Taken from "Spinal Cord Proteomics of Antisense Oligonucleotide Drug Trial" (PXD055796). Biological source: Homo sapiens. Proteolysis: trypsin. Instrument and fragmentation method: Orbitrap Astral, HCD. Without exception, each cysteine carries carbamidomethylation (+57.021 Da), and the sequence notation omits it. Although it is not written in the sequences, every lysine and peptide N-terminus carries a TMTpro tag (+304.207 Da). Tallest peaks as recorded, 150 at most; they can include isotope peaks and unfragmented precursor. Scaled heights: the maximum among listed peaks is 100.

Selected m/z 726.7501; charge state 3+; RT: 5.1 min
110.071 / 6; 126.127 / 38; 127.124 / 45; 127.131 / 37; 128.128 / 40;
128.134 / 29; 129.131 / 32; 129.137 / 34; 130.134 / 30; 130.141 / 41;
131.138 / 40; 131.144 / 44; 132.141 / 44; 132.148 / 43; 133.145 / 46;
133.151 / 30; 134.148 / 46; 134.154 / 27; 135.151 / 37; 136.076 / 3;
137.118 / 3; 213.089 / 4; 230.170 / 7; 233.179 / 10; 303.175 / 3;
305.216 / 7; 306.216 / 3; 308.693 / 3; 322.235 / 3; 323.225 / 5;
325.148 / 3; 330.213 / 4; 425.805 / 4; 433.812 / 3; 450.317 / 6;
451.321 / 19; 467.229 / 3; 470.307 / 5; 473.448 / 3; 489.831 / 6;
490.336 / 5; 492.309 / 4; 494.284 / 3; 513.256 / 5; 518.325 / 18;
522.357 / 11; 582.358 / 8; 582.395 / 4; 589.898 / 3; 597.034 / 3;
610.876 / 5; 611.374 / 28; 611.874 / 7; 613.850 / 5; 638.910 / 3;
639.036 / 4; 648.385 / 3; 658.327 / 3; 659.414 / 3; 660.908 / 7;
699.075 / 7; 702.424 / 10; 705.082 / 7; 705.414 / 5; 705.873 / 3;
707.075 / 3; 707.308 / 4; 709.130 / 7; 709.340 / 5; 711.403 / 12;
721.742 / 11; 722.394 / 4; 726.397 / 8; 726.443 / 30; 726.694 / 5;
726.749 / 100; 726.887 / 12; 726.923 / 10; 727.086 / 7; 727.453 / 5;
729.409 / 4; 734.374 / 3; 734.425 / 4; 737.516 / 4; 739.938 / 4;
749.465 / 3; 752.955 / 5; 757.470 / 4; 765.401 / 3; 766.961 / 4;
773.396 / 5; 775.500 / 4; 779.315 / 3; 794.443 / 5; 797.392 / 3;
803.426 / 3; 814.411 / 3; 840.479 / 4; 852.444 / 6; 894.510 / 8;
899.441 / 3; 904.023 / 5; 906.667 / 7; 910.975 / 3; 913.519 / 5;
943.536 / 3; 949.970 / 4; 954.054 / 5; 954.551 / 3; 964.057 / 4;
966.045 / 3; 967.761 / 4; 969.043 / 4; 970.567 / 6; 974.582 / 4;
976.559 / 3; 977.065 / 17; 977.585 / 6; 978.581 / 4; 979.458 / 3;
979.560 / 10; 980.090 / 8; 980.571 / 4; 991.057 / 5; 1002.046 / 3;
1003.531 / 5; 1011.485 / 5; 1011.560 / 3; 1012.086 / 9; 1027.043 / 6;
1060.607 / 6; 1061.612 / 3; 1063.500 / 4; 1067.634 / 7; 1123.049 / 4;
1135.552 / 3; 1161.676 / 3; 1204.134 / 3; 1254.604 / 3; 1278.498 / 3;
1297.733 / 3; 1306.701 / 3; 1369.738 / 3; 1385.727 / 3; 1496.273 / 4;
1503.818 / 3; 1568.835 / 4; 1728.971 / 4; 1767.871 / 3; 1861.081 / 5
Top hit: KLQQDVM[+15.9949]EMK, high, 99%
Calculated mass: 2177.2370 Da
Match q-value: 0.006
Taxon: Homo sapiens
Order not fixed by the main ion series: Q4-D5
Peaks accounted for: 126.127 tag reporter | 127.124 tag reporter | 127.131 tag reporter | 128.128 tag reporter | 128.134 tag reporter | 129.131 tag reporter | 129.137 tag reporter | 130.134 tag reporter | 130.141 tag reporter | 131.138 tag reporter | 131.144 tag reporter | 132.141 tag reporter | 132.148 tag reporter | 133.145 tag reporter | 133.151 tag reporter | 134.148 tag reporter | 134.154 tag reporter | 135.151 tag reporter | 305.216 cleaved tag | 306.216 cleaved tag 13C | 425.805 b2++ | 451.321 y1+ | 489.831 b3++ | 490.336 b3++ 13C | 582.358 y2+ | 611.374 b5++ | 611.874 b5++ 13C | 660.908 b6++ | 705.414 precursor-CH4SO+++ | 711.403 y3+ | 726.749 precursor+++ | 727.086 precursor+++ 13C | 734.425 b7++ | 737.516 b1+ | 794.443 y4-CH4SO+